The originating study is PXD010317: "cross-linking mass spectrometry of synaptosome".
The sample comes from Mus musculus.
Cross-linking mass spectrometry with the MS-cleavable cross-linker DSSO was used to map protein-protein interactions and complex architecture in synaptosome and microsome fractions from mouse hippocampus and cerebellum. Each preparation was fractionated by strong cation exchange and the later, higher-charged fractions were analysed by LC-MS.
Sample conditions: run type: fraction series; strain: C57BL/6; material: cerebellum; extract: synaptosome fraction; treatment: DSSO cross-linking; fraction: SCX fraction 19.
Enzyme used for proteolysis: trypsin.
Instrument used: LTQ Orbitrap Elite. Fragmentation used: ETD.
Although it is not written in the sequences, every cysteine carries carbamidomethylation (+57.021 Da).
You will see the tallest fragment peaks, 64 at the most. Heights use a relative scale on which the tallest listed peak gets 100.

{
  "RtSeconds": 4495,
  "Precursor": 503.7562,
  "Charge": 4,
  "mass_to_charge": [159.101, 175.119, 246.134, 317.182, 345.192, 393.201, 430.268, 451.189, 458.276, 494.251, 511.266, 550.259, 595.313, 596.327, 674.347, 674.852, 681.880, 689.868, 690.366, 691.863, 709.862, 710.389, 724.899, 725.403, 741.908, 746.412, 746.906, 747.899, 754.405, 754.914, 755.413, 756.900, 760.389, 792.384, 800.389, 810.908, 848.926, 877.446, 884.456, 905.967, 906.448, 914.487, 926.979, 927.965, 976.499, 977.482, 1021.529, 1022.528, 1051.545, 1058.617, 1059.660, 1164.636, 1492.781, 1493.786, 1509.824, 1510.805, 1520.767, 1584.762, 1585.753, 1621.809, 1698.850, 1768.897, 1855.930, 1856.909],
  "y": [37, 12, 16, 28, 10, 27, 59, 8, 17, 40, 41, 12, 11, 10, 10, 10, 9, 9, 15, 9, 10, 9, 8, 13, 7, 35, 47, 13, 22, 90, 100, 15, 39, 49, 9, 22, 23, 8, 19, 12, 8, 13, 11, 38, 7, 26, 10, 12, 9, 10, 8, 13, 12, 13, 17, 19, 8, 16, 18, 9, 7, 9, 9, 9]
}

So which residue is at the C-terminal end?
It is arginine (R).

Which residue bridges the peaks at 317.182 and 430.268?
Gap 113.086: leucine or isoleucine (L/I), residue mass 113.084.

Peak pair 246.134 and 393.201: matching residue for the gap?
For a gap of 147.067, the match is phenylalanine (F), with residue mass 147.068.

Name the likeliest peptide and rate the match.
{"ELGIHPYGHQPTATTFSR": 0.99}

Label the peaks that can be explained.
* 159.10 = z1
* 175.12 = y1
* 246.13 = z2
* 317.18 = c3
* 393.20 = z3
* 430.27 = c4
* 494.25 = z4
* 511.27 = c9(2+)
* 674.35 = c12(2+)
* 674.85 = c12(2+) isotope
* 709.86 = c13(2+)
* 760.39 = c14(2+)
* 792.38 = z14(2+)
* 810.91 = c15(2+)
* 848.93 = z15(2+)
* 877.45 = z16(2+)
* 884.46 = c8
* 927.97 = c17(2+)
* 1021.53 = c9
* 1022.53 = c9 isotope
* 1584.76 = z14+H
* 1585.75 = z14+H isotope

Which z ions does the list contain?
z1, z2, z3, z4, z14, z15 and z16.

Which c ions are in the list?
c3, c4, c8, c9, c12, c13, c14, c15 and c17.

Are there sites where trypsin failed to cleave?
No, none.